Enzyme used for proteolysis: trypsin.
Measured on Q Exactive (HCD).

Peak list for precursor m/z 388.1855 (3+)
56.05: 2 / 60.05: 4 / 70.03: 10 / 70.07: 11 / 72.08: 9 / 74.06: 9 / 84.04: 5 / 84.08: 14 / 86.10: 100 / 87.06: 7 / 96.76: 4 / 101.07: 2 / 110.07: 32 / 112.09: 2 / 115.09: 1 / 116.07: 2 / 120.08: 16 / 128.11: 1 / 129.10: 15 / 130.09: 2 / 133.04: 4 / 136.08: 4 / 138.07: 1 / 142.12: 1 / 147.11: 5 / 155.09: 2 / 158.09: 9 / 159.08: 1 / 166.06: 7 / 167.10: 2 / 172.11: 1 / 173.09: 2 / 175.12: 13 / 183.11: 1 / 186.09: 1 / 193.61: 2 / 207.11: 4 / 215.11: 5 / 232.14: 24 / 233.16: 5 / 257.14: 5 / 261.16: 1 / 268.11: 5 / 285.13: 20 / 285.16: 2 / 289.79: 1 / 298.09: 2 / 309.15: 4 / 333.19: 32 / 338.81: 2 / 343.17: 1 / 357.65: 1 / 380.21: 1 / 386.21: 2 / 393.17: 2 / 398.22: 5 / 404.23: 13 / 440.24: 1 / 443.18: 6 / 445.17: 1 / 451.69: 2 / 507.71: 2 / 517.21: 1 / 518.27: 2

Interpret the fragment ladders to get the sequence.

The neutral mass of the precursor (m/z 388.1855, 3+) is 1161.535 Da.

From the C-terminus, the y series, with water plus one proton (19.018) as its origin:
y1 175.12: +156.10 = R
y2 232.14: +57.02 = G
y3 333.19: +101.05 = T
y4 404.23: +71.04 = A
y5 518.27: +114.04 = N
MH+ - last y ion: 644.27 = an unread stretch

b ladder (N-terminus first), start = proton (1.007):
b2 261.16: +260.15 = possibly F + L/I
b3 398.22: +137.06 = H

Joining the ladders at b 398.22 and y 518.27: 247.06 = possibly C(+57.02) + S

Reading, N- to C-terminus: [260.15 Da]H[247.06 Da]NATGR (unresolved stretches are given as masses).

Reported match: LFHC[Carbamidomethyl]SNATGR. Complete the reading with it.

Gap 260.15 -> LF (260.152)
Gap 247.06 -> C[Carbamidomethyl]S (247.063)
Whole peptide: calculated 1161.535 Da, measured 1161.535.

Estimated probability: 99%
Fragment ions: immonium L/I = 86.10; y3 = 333.19; immonium H = 110.07; y2 = 232.14; internal FH = 285.13; immonium F = 120.08; y4 = 404.23; y1 = 175.12; y1-17 = 158.09; immonium T = 74.06; immonium N = 87.06; y8-17^2 = 443.18; a2 = 233.16; internal FH-28 = 257.14; y2-17 = 215.11; b3 = 398.22; immonium S = 60.05; immonium C(cam) = 133.04; immonium R-17 = 112.09; y3^2 = 167.10; internal HC[Carbamidomethyl] = 298.09; y5 = 518.27; y4-18 = 386.21; y8^2 = 451.69; y4-18^2 = 193.61; internal AT = 173.09; b3-18 = 380.21; internal TG = 159.08; internal FHC[Carbamidomethyl] = 445.17; b2 = 261.16; internal NA = 186.09